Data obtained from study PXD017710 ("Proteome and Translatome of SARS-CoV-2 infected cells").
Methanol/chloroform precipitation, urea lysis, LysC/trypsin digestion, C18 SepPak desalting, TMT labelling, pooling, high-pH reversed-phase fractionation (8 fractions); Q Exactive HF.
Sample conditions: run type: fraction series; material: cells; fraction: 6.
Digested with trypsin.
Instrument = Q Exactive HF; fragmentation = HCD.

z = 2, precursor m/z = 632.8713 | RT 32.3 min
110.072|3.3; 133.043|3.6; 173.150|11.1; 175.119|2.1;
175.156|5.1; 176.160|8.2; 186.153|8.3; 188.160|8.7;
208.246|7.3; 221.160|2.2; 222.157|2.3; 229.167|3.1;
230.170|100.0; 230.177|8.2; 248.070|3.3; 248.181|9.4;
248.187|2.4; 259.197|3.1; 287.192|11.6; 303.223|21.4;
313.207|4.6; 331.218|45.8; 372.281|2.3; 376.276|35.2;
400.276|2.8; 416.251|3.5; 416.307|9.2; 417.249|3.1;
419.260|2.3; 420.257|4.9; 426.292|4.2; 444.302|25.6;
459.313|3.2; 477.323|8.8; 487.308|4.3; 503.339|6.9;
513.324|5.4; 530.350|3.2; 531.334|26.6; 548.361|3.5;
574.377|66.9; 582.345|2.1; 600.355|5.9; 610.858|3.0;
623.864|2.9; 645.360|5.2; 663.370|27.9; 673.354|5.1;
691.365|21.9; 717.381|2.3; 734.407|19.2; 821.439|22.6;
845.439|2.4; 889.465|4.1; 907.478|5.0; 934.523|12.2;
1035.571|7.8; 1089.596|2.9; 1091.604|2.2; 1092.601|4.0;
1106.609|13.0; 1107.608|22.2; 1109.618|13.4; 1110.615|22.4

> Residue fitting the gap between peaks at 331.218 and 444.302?
The gap is 113.084, which matches leucine or isoleucine (L/I), residue mass 113.084.

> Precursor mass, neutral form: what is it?
First m/z − 1.00728, then × 2: 1263.728 Da.

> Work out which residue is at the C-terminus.
K (lysine).

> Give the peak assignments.
ion	m/z
y1	376.276
y2	477.323
y3	574.377
y4	734.407
y5	821.439
y6	934.523
b1	331.218
b2	444.302
b3	531.334
b4	691.365
b6	889.465
y2-H2O	459.313
y4-NH3	717.381
b2-H2O	426.292
b3-H2O	513.324
b4-H2O	673.354
a1	303.223
a2	416.307
a3	503.339
a4	663.370
precursor-H2O^2	623.864
internal SC[+57.0215]	248.070
immonium C(cam)	133.043
whole tag	230.170

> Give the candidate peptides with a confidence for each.
  [+229.1629]-TLSC[+57.0215]PTK[+229.1629]	0.99

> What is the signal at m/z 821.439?
The annotation at m/z 821.439 is y5, which stands for the last 5 residues (SCPTK), charge 1+.